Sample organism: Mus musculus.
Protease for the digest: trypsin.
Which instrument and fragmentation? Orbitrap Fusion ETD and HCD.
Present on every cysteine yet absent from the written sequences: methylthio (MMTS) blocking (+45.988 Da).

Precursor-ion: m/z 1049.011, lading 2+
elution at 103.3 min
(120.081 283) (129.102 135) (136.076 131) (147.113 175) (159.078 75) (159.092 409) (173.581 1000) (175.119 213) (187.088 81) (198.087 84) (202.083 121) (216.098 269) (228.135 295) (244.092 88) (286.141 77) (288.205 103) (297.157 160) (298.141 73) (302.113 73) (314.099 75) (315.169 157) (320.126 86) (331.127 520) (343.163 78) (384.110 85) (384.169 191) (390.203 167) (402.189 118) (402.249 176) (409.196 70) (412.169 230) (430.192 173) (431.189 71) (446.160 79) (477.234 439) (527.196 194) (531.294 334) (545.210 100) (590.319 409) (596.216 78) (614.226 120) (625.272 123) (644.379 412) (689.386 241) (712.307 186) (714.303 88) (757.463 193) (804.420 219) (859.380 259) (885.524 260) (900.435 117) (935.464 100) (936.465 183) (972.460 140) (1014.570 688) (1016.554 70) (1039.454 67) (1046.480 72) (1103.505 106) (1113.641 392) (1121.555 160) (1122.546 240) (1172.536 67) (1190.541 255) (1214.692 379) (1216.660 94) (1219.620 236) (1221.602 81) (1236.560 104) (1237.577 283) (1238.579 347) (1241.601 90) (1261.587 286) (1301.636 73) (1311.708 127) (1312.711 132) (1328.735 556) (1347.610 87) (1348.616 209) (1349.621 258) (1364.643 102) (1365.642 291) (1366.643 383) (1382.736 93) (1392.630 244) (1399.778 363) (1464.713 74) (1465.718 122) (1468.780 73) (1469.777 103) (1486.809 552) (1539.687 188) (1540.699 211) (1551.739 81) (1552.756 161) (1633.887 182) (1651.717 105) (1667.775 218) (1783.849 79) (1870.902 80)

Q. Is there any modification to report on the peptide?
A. Negative.

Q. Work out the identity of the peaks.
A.
* 120.081 = imm. F
* 175.119 = y1+
* 228.135 = b2+
* 288.205 = y2+
* 297.157 = b3-H2O+
* 298.141 = b3-NH3+
* 315.169 = b3+
* 384.110 = int SCF
* 402.249 = y3+
* 446.160 = b4-H2O+
* 531.294 = y4+
* 644.379 = y5+
* 757.463 = y6+
* 885.524 = y7+
* 935.464 = y16++
* 1014.570 = y8+
* 1113.641 = y9+
* 1214.692 = y10+
* 1311.708 = y11-NH3+
* 1312.711 = y11-NH3+ isotope
* 1328.735 = y11+
* 1382.736 = y12-NH3+
* 1399.778 = y12+
* 1468.780 = y13-H2O+
* 1469.777 = y13-NH3+
* 1486.809 = y13+
* 1633.887 = y14+

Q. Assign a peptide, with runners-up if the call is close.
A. INSCFSANTVEQIIENLR 99%
Likely co-fragmented peptide: EGGWDSVQDWMDVLSGGEK (2+), giving y1+ 147.113, y4+ 390.203, y5+ 477.234, y6+ 590.319, y7+ 689.386, y8+ 804.420